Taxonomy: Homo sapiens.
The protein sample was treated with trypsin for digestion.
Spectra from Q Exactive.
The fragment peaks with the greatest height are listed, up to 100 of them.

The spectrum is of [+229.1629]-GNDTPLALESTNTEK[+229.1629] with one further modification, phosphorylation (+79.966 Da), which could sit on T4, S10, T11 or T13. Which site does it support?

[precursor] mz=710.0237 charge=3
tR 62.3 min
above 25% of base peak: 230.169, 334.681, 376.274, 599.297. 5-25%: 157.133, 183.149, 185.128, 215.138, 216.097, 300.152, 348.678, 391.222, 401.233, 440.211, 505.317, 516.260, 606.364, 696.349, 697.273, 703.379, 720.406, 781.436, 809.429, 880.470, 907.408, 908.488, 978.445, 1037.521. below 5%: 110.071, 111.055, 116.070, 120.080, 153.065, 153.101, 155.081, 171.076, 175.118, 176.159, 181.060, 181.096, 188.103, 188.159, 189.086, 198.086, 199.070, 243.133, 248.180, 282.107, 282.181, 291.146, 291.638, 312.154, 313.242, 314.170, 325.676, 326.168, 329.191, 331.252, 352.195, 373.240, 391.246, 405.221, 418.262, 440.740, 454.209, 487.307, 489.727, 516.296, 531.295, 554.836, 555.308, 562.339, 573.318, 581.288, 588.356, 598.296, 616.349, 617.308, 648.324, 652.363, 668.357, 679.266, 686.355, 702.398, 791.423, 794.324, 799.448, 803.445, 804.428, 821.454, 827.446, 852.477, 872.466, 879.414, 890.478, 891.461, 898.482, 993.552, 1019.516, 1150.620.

Modification site T4, peptide [+229.1629]-GNDT[+79.9663]PLALESTNTEK[+229.1629]. When tested against b4 at 697.273, y6 at 908.488 and b7 at 978.445, the placement at T4 holds and the placement at S10 does not. The evidence from b4 at 697.273, y6 at 908.488 and b7 at 978.445 fits T4 and not T11. Placement on T4 fits y3 at 606.364, b4 at 697.273 and y4 at 720.406; placement on T13 does not.

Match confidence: secure
Peak labels: internal LA-CO (157.13) | internal ST-H2O (171.08) | internal LA (185.13) | internal TN-CO (188.10) | internal ST (189.09) | internal TN-H2O (198.09) | internal LE-CO (215.14) | internal TN (216.10) | intact tag (230.17) | internal LE (243.13) | internal PLA (282.18) | internal ALE (314.17) | y4-NH3++ (352.20) | a2 (373.24) | y1 (376.27) | b2 (401.23) | y2-H2O (487.31) | y2 (505.32) | b3 (516.26) | y3-H2O (588.36) | b4-H3PO4 (599.30) | y3 (606.36) | b4-H2O (679.27) | b5-H3PO4 (696.35) | b4 (697.27) | y4-H2O (702.40) | y4-NH3 (703.38) | y4 (720.41) | b5 (794.32) | y5-H2O (803.45) | y5-NH3 (804.43) | b6-H3PO4 (809.43) | y5 (821.45) | a6 (879.41) | b7-H3PO4 (880.47) | y6-H2O (890.48) | y6-NH3 (891.46) | b6 (907.41) | y6 (908.49) | b7 (978.45) | b8-H3PO4 (993.55) | y7-H2O (1019.52) | y7 (1037.52) | y8 (1150.62)